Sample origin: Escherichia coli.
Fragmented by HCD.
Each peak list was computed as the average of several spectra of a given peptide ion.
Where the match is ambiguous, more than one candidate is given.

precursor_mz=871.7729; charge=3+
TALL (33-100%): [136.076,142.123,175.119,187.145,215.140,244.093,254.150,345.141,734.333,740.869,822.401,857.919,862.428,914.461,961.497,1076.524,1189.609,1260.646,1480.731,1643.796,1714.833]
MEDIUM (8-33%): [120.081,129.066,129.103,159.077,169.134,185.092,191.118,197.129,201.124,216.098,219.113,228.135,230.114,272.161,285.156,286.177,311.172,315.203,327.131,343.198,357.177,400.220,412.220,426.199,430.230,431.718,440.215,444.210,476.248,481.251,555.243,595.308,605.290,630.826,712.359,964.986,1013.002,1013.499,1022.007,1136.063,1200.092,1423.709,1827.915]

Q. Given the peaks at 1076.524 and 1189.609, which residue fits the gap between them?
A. gap=113.085; residue=leucine or isoleucine (L/I); residue mass=113.084

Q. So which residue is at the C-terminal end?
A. Arginine, i.e. R.

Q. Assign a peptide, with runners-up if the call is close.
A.
#1 ITGADLNTLAYGYALDVKEEATER - 99%

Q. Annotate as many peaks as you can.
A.
y1 175.12
y4 476.25
y5 605.29
y6 734.33
y7 862.43
y7 2+ 431.72
y8 961.50
y8 2+ 481.25
y9 1076.52
y10 1189.61
y10 2+ 595.31
y11 1260.65
y11 2+ 630.83
y12 1423.71
y12 2+ 712.36
y13 1480.73
y13 2+ 740.87
y14 1643.80
y14 2+ 822.40
y15 1714.83
y15 2+ 857.92
y16 1827.92
y16 2+ 914.46
y17 2+ 964.99
y18 2+ 1022.01
y20 2+ 1136.06
y22 2+ 1200.09
b2 215.14
b3 272.16
b4 343.20
y4-NH3 2+ 230.11
y18-H2O 2+ 1013.00
y18-NH3 2+ 1013.50
b2-H2O 197.13
b3-H2O 254.15
b5-H2O 440.22
a2 187.15
a4 315.20
int(GA) 129.07
int(TG) 159.08
int(NT) 216.10
int(LN) 228.14
int(GAD) 244.09
int(TLA) 286.18
int(TGAD) 345.14
int(GADL) 357.18
int(NTLA) 400.22
int(DLNT) 444.21
imm Y 136.08

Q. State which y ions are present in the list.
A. y1, y4, y5, y6, y7, y8, y9, y10, y11, y12, y13, y14, y15, y16, y17, y18, y20 and y22.

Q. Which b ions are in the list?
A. b2, b3 and b4.

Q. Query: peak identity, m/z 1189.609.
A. m/z 1189.609, ion y10, the last 10 residues (LDVKEEATER), charge 1+.